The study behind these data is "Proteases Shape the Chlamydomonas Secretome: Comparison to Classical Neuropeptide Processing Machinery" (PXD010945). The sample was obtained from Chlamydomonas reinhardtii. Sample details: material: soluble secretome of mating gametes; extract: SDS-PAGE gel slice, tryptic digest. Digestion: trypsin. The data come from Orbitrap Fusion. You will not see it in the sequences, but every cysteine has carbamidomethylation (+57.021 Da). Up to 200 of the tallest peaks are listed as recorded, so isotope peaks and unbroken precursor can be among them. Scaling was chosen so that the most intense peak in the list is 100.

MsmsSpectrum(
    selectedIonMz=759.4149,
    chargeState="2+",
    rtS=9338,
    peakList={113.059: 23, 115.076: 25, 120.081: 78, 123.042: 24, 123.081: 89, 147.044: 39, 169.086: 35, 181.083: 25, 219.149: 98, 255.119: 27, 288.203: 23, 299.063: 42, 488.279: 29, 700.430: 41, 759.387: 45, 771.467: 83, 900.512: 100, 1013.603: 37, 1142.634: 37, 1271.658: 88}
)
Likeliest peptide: FVEELEAVLAELR, probability 99%
Calculated monoisotopic mass: 1516.8137 Da
Precursor error: +1.0 ppm
Matched intensity: 49%
Bond coverage: 6 of 12
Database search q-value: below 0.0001
Neutral mass: 1516.815 Da
Order not shown by the fragments: F1-E3, E4-L5, V8-L9, A10-E11, L12-R13
What each peak is: 288.203 y2, 488.279 y4, 700.430 y6, 771.467 y7, 900.512 y8, 1142.634 y10, 219.149 a2, 120.081 F immonium